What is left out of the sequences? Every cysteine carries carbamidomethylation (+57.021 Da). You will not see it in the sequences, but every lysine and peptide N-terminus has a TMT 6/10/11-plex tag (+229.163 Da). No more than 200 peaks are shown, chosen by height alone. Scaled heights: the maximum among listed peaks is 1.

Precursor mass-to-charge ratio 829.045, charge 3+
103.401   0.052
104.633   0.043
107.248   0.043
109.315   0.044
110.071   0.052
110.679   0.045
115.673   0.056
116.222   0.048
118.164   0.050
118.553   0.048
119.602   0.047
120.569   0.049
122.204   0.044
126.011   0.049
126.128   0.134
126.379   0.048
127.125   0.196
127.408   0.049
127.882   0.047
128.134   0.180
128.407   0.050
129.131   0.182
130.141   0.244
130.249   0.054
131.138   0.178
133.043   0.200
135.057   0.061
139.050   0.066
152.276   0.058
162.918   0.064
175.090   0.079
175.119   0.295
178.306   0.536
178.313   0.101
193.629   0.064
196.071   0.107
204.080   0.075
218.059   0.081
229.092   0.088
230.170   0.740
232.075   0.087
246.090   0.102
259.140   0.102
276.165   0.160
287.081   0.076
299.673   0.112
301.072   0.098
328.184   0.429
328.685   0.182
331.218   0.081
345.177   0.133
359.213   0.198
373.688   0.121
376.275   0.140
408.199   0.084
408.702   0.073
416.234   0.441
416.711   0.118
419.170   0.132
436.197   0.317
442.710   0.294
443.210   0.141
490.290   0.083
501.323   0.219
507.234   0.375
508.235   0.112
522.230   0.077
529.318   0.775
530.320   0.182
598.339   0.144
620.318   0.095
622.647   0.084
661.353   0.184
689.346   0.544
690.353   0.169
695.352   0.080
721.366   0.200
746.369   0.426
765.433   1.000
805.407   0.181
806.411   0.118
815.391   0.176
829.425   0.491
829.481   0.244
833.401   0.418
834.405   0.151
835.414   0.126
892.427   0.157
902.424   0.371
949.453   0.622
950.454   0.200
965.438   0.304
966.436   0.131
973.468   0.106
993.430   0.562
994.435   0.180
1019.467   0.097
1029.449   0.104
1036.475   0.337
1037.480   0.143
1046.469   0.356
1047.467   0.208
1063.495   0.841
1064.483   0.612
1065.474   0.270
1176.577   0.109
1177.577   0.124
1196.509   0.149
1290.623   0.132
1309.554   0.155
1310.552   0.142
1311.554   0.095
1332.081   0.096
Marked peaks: y1 +R = 175.119 | y2 +T = 276.165 | y3 +C = 436.197 | y4 +A = 507.234 | y5 +L = 620.318 | y6 +T = 721.366 | y8 +GN = 892.427 | y9 +G = 949.453 | y10 +N = 1063.495 | y11 +I = 1176.577 | y12 +N = 1290.623 | b1 +E = 359.213 | b2 +G = 416.234 | b3 +I = 529.318 | b4 +C = 689.346 | b5 +G = 746.369 | b6 +S = 833.401 | b7 +C = 993.430 | b10 +AMN = 1309.554 | y2-NH3 = 259.140 | y3-NH3 = 419.170 | b6-H2O = 815.391 | a1 = 331.218 | a3 = 501.323 | a4 = 661.353 | a6 = 805.407 | a7 = 965.438 | internal-CA-CO = 204.080 | internal-CG = 218.059 | internal-NGG = 229.092 | internal-CA = 232.075 | internal-MN = 246.090 | Imm-C(cam) = 133.043 | tag ion = 230.170 | tag reporter = 126.128 | tag reporter = 127.125 | tag reporter = 128.134 | tag reporter = 129.131 | tag reporter = 130.141 | tag reporter = 131.138 | y4 13C = 508.235 | b3 13C = 530.320 | b4 13C = 690.353 | a6 13C = 806.411 | b6 13C = 834.405 | b6 13C2 = 835.414 | y9 13C = 950.454 | a7 13C = 966.436 | b7 13C = 994.435 | y11 13C = 1177.577 | b10 13C = 1310.552 | b10 13C2 = 1311.554
Best match: EGICGSCAMNINGGNTLACTR, secure, 99%
Mods: only the fixed ones
Monoisotopic mass: 2484.1181 Da
Cleavages seen: 18 of 20
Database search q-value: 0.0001
Protein match: Succinate dehydrogenase [ubiquinone] iron-sulfur subunit, mitochondrial (Sdhb, Q9CQA3)
Protein positions: 97-117
Order not fixed by the main ion series: A8-M9, G14-N15

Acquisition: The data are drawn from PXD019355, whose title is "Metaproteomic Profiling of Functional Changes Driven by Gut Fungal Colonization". Taxon: Mus musculus. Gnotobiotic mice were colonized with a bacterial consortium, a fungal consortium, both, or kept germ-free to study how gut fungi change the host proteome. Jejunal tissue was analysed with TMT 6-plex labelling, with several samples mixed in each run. Jejunal tissue lysed by bead-beating, trypsin digested, TMT 6-plex labelled, C18 nanoLC 120 min gradient, Orbitrap Fusion Lumos with MS2 and MS3 (SPS) acquisition. The sample: material: jejunal tissue. Proteins were subjected to digestion with trypsin. Mass spectrometer: Orbitrap Fusion Lumos. Fragmentation method: HCD.